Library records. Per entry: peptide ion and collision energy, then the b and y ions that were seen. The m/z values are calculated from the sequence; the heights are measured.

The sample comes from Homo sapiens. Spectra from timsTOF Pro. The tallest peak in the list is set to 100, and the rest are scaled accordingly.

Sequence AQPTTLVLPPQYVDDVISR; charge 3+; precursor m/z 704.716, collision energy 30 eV
'483.748' '24' y8 2+
'589.330' '20' y5
'596.304' '35' y10 2+
'612.335' '26' b6
'644.830' '100' y11 2+
'701.372' '28' y12 2+
'704.357' '37' y6
'711.404' '24' b7
'803.426' '28' y7
'807.448' '26' y14 2+
'824.488' '16' b8
'921.540' '24' b9
'957.023' '38' y17 2+
'966.489' '28' y8
'1094.548' '8' y9
'1191.600' '8' y10
'1288.653' '17' y11

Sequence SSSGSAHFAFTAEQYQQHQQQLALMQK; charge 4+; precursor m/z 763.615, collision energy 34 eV
'275.171' '42' y2
'406.212' '42' y3
'480.271' '100' y8 2+
'490.217' '76' b10 2+
'519.296' '40' y4
'540.741' '40' b11 2+
'576.259' '46' b12 2+
'590.333' '50' y5
'612.830' '5' y10 2+
'614.253' '33' b7
'676.859' '75' y11 2+
'703.417' '22' y6
'704.810' '58' b14 2+
'740.888' '64' y12 2+
'761.321' '37' b8
'786.342' '33' b15 2+
'822.420' '52' y13 2+
'831.476' '16' y7
'832.358' '44' b9
'886.449' '77' y14 2+
'950.970' '51' y15 2+
'979.427' '40' b10
'986.489' '59' y16 2+
'1037.013' '47' y17 2+
'1046.959' '41' b19 2+
'1080.474' '37' b11
'1110.547' '31' y18 2+
'1151.512' '39' b12
'1175.018' '32' b21 2+
'1224.652' '17' y10
'1280.554' '23' b13

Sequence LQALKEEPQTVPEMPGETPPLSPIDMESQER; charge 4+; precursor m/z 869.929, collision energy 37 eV
'313.187' '63' b3
'426.271' '47' b4
'455.256' '67' b8 2+
'519.252' '11' y4
'519.285' '52' b9 2+
'552.753' '21' y9 2+
'569.809' '43' b10 2+
'596.269' '24' y10 2+
'619.343' '44' b11 2+
'648.295' '39' y5
'667.869' '29' b12 2+
'683.409' '38' b6
'701.338' '57' y12 2+
'732.391' '25' b13 2+
'749.864' '100' y13 2+
'779.335' '36' y6
'797.911' '22' b14 2+
'812.451' '31' b7
'846.437' '45' b15 2+
'874.948' '56' b16 2+
'894.362' '37' y7
'909.504' '18' b8
'941.946' '16' y17 2+
'1007.446' '20' y8
'1007.466' '32' y18 2+
'1037.563' '10' b9
'1104.499' '37' y9
'1120.514' '52' y20 2+
'1138.610' '28' b10
'1191.531' '28' y10
'1237.679' '47' b11
'1304.615' '21' y11

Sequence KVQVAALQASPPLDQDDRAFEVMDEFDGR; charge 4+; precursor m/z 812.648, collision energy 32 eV
'228.171' '88' b2
'347.167' '51' y3
'355.732' '97' b7 2+
'356.229' '79' b3
'419.761' '53' b8 2+
'455.279' '48' b9 2+
'455.298' '40' b4
'498.795' '80' b10 2+
'526.335' '51' b5
'547.322' '59' b11 2+
'597.372' '56' b6
'623.278' '35' y5
'709.904' '64' b14 2+
'710.456' '57' b7
'738.305' '51' y6
'838.515' '22' b8
'869.346' '39' y7
'909.552' '100' b9
'968.414' '69' y8
'972.905' '33' y16 2+
'996.584' '41' b10
'1077.974' '81' y18 2+
'1126.500' '74' y19 2+
'1140.585' '47' b21 2+
'1170.016' '42' y20 2+
'1205.534' '59' y21 2+